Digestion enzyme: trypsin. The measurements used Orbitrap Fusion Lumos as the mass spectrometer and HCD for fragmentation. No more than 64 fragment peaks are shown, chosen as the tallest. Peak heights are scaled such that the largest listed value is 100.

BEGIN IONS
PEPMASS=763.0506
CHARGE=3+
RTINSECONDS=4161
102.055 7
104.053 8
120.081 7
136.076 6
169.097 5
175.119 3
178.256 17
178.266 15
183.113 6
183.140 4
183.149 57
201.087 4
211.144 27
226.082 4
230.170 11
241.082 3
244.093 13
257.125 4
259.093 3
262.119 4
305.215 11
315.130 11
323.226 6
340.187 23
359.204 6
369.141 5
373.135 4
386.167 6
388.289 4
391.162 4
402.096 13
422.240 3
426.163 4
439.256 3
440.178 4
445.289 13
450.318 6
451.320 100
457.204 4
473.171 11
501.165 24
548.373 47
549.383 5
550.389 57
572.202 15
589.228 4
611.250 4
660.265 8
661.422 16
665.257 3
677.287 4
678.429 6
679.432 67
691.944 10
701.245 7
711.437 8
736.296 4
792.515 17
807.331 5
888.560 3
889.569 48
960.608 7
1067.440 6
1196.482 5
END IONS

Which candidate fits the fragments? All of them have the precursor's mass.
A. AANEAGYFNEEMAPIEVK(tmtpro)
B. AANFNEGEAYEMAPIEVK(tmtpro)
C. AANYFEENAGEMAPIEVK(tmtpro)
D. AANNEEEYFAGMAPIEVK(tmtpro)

A
How many b and y ions does each candidate match? 13 for A, 10 for B, 10 for C and 9 for D.

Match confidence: 99%
Identified fragments: imm E = 102.055, imm M = 104.053, imm F = 120.081, imm Y = 136.076, int. AP = 169.097, int. PI-CO = 183.149, int. EA = 201.087, int. PI = 211.144, int. NE-H2O = 226.082, int. EE-H2O = 241.082, int. NE = 244.093, b3 = 257.125, int. EE = 259.093, int. FN = 262.119, whole tag = 305.215, int. ANE = 315.130, int. PIE = 340.187, b4-NH3 = 369.141, int. NEE = 373.135, b4 = 386.167, int. FNE = 391.162, int. PIEV = 439.256, b5-NH3 = 440.178, y5++ = 445.289, y1 = 451.320, b5 = 457.204, y2 = 550.389, b7-NH3 = 660.265, y3-H2O = 661.422, b7 = 677.287, y3 = 679.432, y4 = 792.515, b8-NH3 = 807.331, y5 = 889.569, y6 = 960.608, b10 = 1067.440, b11 = 1196.482